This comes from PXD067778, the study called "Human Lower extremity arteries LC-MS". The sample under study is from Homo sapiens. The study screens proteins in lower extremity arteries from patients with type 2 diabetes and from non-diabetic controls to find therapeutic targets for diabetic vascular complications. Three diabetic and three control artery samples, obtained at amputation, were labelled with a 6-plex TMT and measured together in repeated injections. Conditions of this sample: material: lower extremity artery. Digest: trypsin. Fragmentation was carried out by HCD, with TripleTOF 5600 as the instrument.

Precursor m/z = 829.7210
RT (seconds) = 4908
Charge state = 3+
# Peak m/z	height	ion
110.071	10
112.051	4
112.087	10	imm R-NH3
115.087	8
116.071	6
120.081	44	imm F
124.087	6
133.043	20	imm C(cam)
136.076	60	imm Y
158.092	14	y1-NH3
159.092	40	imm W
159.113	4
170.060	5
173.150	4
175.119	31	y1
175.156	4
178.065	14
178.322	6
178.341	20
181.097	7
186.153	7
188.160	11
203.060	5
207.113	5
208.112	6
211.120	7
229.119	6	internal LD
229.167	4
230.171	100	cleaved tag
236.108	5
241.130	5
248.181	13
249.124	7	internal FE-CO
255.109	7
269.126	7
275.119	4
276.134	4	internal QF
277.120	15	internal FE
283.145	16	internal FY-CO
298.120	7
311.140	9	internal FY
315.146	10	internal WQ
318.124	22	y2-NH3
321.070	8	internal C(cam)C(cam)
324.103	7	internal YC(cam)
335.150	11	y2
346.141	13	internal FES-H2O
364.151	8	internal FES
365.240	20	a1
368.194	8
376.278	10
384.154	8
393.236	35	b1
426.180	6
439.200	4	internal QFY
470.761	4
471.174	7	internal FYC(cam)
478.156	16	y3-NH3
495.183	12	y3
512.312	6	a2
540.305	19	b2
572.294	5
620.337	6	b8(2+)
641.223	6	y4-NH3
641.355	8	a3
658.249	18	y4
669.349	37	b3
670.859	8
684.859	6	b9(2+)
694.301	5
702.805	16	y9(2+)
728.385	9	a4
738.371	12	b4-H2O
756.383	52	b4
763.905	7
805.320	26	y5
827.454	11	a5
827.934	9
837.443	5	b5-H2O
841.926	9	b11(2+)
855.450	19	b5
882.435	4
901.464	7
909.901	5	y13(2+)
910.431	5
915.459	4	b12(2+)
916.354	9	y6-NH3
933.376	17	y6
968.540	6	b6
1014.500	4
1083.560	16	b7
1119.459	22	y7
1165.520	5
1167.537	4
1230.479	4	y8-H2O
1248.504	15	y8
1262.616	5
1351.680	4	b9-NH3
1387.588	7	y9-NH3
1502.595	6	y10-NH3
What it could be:
#1 (tmt)-YFESVLDREWQFYC(cam)C(cam)R, probability 99%
Monoisotopic mass: 2486.1350 Da; Precursor mass error: +2.5 ppm; Share of listed intensity explained: 76%; Protein's organism: Homo sapiens; Neutral mass: 2486.141 Da; Order taken from the database: none